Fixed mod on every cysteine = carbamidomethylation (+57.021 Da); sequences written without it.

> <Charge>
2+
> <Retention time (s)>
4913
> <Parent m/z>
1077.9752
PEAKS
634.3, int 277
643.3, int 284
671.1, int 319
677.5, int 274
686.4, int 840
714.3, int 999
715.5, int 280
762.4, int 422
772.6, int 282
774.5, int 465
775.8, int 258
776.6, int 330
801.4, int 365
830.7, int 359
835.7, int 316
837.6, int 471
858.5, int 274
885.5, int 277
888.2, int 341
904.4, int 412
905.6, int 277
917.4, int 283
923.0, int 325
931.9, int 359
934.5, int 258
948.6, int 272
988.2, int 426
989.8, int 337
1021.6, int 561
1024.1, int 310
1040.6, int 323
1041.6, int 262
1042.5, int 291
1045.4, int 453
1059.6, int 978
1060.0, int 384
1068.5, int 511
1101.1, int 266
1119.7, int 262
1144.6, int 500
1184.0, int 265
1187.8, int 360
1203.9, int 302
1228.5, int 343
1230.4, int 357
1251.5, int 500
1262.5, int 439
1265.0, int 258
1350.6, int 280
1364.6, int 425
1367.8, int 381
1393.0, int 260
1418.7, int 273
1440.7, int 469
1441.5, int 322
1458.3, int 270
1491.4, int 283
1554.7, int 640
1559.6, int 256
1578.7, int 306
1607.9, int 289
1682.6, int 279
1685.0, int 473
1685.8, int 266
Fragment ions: 634.3 y5+, 762.4 y6+ +Q, 1251.5 y10+, 1364.6 y11+ +L, 1607.9 y13+ +NE, 904.4 b8+, 1262.5 b11+ +TEQ
Best candidate: NQAYANELTEQMQMQEAR
Match confidence: 0.90
Also possible: -
Modifications: none | Chemical formula: C87H139N27O33S2 | Theoretical neutral mass: 2153.9470 Da | Precursor error: -5.2 ppm | Bond coverage: 6 of 17 | Protein match: Meiosis-specific nuclear structural protein 1 (AB1Y20_016649, A0AB34IBA8) | Organism: Prymnesium parvum | Neutral mass: 2153.936 Da | Residues the ladder does not order: N1-A5, N6-E7, T9-Q11, M14-R18

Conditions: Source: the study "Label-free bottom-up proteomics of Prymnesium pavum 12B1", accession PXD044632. The sample was prepared from Prymnesium parvum. Recorded for this sample: strain: 12B1; material: lyophilized cell pellet; extract: tryptic peptides (urea/SDS lysate). Protease: trypsin. Spectra were acquired by CID fragmentation; the instrument was Orbitrap Fusion. Expect fragment mass errors of up to 0.5 m/z.